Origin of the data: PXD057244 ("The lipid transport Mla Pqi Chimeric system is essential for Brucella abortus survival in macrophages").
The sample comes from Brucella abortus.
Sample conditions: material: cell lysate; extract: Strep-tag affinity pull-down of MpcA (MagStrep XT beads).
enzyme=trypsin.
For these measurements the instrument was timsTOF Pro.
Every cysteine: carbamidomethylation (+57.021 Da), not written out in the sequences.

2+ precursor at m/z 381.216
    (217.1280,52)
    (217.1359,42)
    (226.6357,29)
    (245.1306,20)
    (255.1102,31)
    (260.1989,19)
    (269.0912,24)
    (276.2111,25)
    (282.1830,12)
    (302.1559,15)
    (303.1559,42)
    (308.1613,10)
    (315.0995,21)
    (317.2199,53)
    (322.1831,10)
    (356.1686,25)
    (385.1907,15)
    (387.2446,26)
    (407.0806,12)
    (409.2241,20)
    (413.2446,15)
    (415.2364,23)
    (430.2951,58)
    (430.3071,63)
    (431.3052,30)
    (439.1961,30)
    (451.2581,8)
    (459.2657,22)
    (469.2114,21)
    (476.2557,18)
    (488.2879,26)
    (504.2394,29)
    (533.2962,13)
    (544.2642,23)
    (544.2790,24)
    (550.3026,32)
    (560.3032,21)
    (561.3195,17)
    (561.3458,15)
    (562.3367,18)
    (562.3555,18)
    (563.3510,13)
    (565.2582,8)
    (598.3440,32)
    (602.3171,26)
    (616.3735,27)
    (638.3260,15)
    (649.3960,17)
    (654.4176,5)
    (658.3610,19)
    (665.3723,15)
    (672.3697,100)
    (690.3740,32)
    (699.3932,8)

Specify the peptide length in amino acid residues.
Its length is 7 residues.

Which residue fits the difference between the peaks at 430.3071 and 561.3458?
The interval measures 131.0387 and matches methionine (M), residue mass 131.0405.

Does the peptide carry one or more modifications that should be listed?
No reportable modification.

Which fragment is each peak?
260.1989 = y2; 317.2199 = y3; 430.3071 = y4; 561.3458 = y5; 672.3697 = y6-18; 302.1559 = internal-MLG; 415.2364 = internal-MLGI

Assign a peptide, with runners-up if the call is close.
AEMLGIK
Conf.: confident
Also possible: none

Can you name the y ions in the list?
y2, y3, y4 and y5.